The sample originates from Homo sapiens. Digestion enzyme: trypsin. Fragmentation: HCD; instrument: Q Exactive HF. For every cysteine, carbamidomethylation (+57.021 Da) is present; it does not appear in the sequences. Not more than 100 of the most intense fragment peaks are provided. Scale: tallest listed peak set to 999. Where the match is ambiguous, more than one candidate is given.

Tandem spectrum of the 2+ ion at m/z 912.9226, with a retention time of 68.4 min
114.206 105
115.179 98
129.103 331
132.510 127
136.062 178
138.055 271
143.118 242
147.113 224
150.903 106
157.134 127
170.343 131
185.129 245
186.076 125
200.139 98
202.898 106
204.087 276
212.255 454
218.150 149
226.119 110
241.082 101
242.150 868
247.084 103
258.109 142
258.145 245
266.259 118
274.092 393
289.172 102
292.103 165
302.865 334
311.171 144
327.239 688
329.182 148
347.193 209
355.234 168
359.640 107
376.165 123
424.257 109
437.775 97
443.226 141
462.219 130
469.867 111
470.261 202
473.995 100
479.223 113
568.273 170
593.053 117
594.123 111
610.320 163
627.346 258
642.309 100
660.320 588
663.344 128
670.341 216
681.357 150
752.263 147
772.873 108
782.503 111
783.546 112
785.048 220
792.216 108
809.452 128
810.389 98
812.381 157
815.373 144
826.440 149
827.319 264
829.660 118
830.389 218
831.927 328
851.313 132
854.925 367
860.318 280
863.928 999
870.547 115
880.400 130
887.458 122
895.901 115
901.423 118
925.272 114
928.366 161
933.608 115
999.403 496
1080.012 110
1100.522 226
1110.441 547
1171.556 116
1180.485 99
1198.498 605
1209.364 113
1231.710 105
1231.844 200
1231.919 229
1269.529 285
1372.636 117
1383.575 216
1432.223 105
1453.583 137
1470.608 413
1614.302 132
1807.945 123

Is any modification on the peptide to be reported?
Yes, phosphorylation on S12.

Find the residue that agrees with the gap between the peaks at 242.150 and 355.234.
Gap of 113.084 observed, consistent with residue mass 113.084 for leucine or isoleucine (L/I).

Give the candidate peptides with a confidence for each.
IAGISNAAQATS[+79.9663]PTDEAK, probability 0.98

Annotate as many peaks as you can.
129.103 -> y1-H2O, 147.113 -> y1, 157.134 -> a2, 185.129 -> b2, 200.139 -> y2-H2O, 218.150 -> y2, 242.150 -> b3, 258.145 -> GIS internal, 327.239 -> a4, 329.182 -> y3-H2O, 347.193 -> y3, 355.234 -> b4, 424.257 -> b5-H2O, 462.219 -> y4, 610.320 -> b7-NH3, 627.346 -> b7, 642.309 -> y6-H2O, 660.320 -> y6, 681.357 -> b8-NH3, 826.440 -> b9, 827.319 -> y7, 830.389 -> y8-H3PO4, 863.928 -> precursor-H3PO4²⁺, 901.423 -> y9-H3PO4, 928.366 -> y8, 999.403 -> y9, 1100.522 -> y11-H3PO4, 1110.441 -> y10-NH3, 1171.556 -> y12-H3PO4, 1180.485 -> y11-H2O, 1198.498 -> y11, 1269.529 -> y12, 1372.636 -> y14-H3PO4, 1383.575 -> y13, 1453.583 -> y14-NH3, 1470.608 -> y14

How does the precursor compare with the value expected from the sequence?
The error is +0.2 ppm relative to the theoretical m/z of 912.9224.